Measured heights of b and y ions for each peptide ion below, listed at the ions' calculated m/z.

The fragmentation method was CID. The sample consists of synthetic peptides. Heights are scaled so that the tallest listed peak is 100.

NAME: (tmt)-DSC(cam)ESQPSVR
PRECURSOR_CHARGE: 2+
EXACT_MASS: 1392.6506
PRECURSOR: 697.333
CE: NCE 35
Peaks
mass=274.187, height=3 = y2
mass=345.197, height=46 = b1
mass=361.219, height=3 = y3
mass=432.229, height=12 = b2
mass=458.272, height=36 = y4
mass=525.238, height=2 = y9++
mass=586.331, height=8 = y5
mass=592.260, height=25 = b3
mass=673.363, height=76 = y6
mass=721.302, height=58 = b4
mass=802.405, height=14 = y7
mass=808.334, height=23 = b5
mass=936.393, height=100 = b6
mass=962.436, height=13 = y8
mass=1033.446, height=2 = b7
mass=1049.468, height=75 = y9
mass=1120.478, height=14 = b8
mass=1219.546, height=20 = b9

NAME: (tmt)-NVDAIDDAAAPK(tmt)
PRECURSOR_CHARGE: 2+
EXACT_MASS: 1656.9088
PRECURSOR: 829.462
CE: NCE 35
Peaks
mass=344.213, height=9 = b1
mass=376.276, height=12 = y1
mass=443.282, height=7 = b2
mass=458.750, height=1 = y7++
mass=473.328, height=100 = y2
mass=544.366, height=17 = y3
mass=558.308, height=70 = b3
mass=615.403, height=9 = y4
mass=629.346, height=15 = b4
mass=657.859, height=8 = y11++
mass=686.440, height=55 = y5
mass=742.430, height=16 = b5
mass=801.467, height=41 = y6
mass=857.457, height=46 = b6
mass=916.494, height=16 = y7
mass=972.484, height=65 = b7
mass=1029.578, height=8 = y8
mass=1043.521, height=16 = b8
mass=1100.615, height=49 = y9
mass=1114.558, height=32 = b9
mass=1185.595, height=66 = b10
mass=1215.642, height=10 = y10
mass=1282.648, height=1 = b11
mass=1314.710, height=3 = y11

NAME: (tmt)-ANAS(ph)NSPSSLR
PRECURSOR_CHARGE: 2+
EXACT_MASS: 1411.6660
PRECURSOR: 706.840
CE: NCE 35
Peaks
mass=280.164, height=1 = y5++
mass=288.203, height=7 = y2
mass=301.207, height=17 = b1
mass=323.680, height=1 = y6++
mass=375.235, height=10 = y3
mass=380.701, height=2 = y7++
mass=415.250, height=17 = b2
mass=462.267, height=16 = y4
mass=464.200, height=4 = y8++
mass=486.287, height=18 = b3
mass=499.719, height=6 = y9++
mass=556.740, height=30 = y10++
mass=559.320, height=100 = y5
mass=646.352, height=43 = y6
mass=653.286, height=23 = b4
mass=760.395, height=84 = y7
mass=767.329, height=6 = b5
mass=854.361, height=29 = b6
mass=927.393, height=9 = y8
mass=951.413, height=5 = b7
mass=998.430, height=9 = y9
mass=1038.445, height=8 = b8
mass=1112.473, height=7 = y10
mass=1125.478, height=2 = b9
mass=1238.562, height=11 = b10

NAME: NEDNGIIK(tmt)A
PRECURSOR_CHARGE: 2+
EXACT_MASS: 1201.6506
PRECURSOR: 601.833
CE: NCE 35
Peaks
mass=244.093, height=6 = b2
mass=337.244, height=2 = y4++
mass=359.120, height=8 = b3
mass=422.776, height=2 = y6++
mass=447.313, height=54 = y2
mass=473.163, height=15 = b4
mass=480.290, height=5 = y7++
mass=530.184, height=13 = b5
mass=544.811, height=12 = y8++
mass=557.309, height=100 = b8++
mass=560.397, height=87 = y3
mass=643.268, height=26 = b6
mass=673.481, height=8 = y4
mass=730.502, height=14 = y5
mass=756.352, height=15 = b7
mass=844.545, height=11 = y6
mass=959.572, height=13 = y7

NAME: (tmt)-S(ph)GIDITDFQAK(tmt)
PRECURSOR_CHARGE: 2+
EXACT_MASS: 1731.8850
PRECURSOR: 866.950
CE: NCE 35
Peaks
mass=376.276, height=83 = y1
mass=397.169, height=11 = b1
mass=447.313, height=12 = y2
mass=454.190, height=6 = b2
mass=469.761, height=14 = y6++
mass=526.303, height=2 = y7++
mass=567.274, height=13 = b3
mass=575.371, height=12 = y3
mass=583.816, height=26 = y8++
mass=640.358, height=2 = y9++
mass=668.869, height=2 = y10++
mass=682.301, height=49 = b4
mass=722.440, height=100 = y4
mass=795.385, height=28 = b5
mass=837.467, height=29 = y5
mass=896.433, height=3 = b6
mass=938.514, height=33 = y6
mass=1011.460, height=52 = b7
mass=1051.599, height=60 = y7
mass=1158.528, height=12 = b8
mass=1166.625, height=26 = y8
mass=1279.710, height=3 = y9
mass=1286.587, height=6 = b9
mass=1336.731, height=22 = y10
mass=1357.624, height=20 = b10

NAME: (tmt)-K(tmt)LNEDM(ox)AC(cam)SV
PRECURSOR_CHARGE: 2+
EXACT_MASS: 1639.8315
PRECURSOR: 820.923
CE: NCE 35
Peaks
mass=529.816, height=100 = b5++
mass=587.428, height=13 = b1
mass=603.334, height=13 = b6++
mass=638.852, height=27 = b7++
mass=718.868, height=60 = b8++
mass=762.384, height=33 = b9++
mass=943.598, height=7 = b4
mass=1058.625, height=27 = b5

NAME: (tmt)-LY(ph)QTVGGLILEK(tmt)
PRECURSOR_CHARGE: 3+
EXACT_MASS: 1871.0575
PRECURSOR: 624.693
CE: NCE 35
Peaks
mass=343.254, height=3 = b1
mass=366.247, height=6 = y4++
mass=376.276, height=97 = y1
mass=422.789, height=5 = y5++
mass=451.300, height=3 = y6++
mass=479.810, height=6 = y7++
mass=505.318, height=100 = y2
mass=529.345, height=8 = y8++
mass=586.284, height=17 = b2
mass=618.402, height=58 = y3
mass=643.898, height=2 = y10++
mass=714.343, height=5 = b3
mass=731.486, height=22 = y4
mass=765.413, height=2 = y11++
mass=815.390, height=6 = b4
mass=844.570, height=3 = y5
mass=914.459, height=9 = b5
mass=958.613, height=2 = y7
mass=971.480, height=3 = b6
mass=1028.502, height=25 = b7
mass=1141.586, height=14 = b8

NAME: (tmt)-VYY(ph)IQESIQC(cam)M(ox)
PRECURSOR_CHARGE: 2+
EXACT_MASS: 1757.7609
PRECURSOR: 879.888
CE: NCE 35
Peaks
mass=326.084, height=52 = y2
mass=329.239, height=3 = b1
mass=454.142, height=77 = y3
mass=492.302, height=4 = b2
mass=567.227, height=24 = y4
mass=654.259, height=62 = y5
mass=735.332, height=16 = b3
mass=783.301, height=33 = y6
mass=848.416, height=100 = b4
mass=911.360, height=30 = y7
mass=976.474, height=35 = b5
mass=1024.444, height=10 = y8
mass=1105.517, height=91 = b6
mass=1192.549, height=24 = b7
mass=1267.474, height=3 = y9
mass=1305.633, height=59 = b8
mass=1430.537, height=2 = y10
mass=1433.692, height=95 = b9
mass=1593.722, height=4 = b10

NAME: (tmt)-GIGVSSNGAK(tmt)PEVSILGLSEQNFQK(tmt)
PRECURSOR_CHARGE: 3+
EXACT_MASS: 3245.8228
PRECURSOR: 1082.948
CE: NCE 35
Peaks
mass=326.205, height=1 = y3++
mass=376.276, height=50 = y1
mass=383.226, height=5 = y4++
mass=400.276, height=5 = b2
mass=447.256, height=27 = y5++
mass=457.297, height=9 = b3
mass=504.334, height=10 = y2
mass=555.293, height=5 = y7++
mass=556.366, height=20 = b4
mass=611.835, height=2 = y8++
mass=640.346, height=3 = y9++
mass=643.398, height=9 = b5
mass=651.403, height=35 = y3
mass=665.398, height=55 = b10++
mass=696.888, height=8 = y10++
mass=713.925, height=2 = b11++
mass=730.430, height=9 = b6
mass=753.430, height=3 = y11++
mass=765.446, height=18 = y4
mass=778.446, height=69 = b12++
mass=796.946, height=3 = y12++
mass=827.980, height=40 = b13++
mass=844.473, height=22 = b7
mass=846.480, height=16 = y13++
mass=871.496, height=88 = b14++
mass=893.504, height=25 = y5
mass=901.494, height=14 = b8
mass=928.038, height=66 = b15++
mass=959.528, height=5 = y15++
mass=972.531, height=16 = b9
mass=984.580, height=100 = b16++
mass=1013.091, height=89 = b17++
mass=1022.547, height=24 = y6
mass=1069.633, height=26 = b18++
mass=1109.579, height=54 = y7
mass=1113.149, height=18 = b19++
mass=1138.157, height=10 = y16++
mass=1173.675, height=4 = y17++
mass=1177.670, height=31 = b20++
mass=1202.186, height=6 = y18++
mass=1222.663, height=18 = y8
mass=1241.699, height=12 = b21++
mass=1279.684, height=57 = y9
mass=1298.721, height=14 = b22++
mass=1302.724, height=12 = y20++
mass=1329.789, height=41 = b10
mass=1346.240, height=13 = y21++
mass=1372.255, height=18 = b23++
mass=1392.768, height=33 = y10
mass=1395.774, height=8 = y22++
mass=1424.284, height=10 = y23++
mass=1426.842, height=3 = b11
mass=1436.284, height=22 = b24++
mass=1480.827, height=4 = y24++
mass=1505.853, height=6 = y11
mass=1555.884, height=3 = b12
mass=1592.885, height=14 = y12
mass=1654.953, height=8 = b13
mass=1691.953, height=14 = y13
mass=1741.985, height=1 = b14
mass=1820.996, height=1 = y14
mass=1855.069, height=5 = b15
mass=1918.048, height=17 = y15
mass=1968.153, height=4 = b16

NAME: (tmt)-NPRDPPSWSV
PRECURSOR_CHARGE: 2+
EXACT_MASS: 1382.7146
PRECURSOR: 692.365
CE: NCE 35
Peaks
mass=344.213, height=7 = b1
mass=453.753, height=1 = b6++
mass=497.269, height=3 = b7++
mass=575.282, height=5 = y5
mass=590.309, height=7 = b8++
mass=597.367, height=4 = b3
mass=633.825, height=9 = b9++
mass=672.335, height=100 = y6
mass=712.394, height=90 = b4
mass=993.531, height=1 = b7
mass=1040.516, height=10 = y9
mass=1179.611, height=2 = b8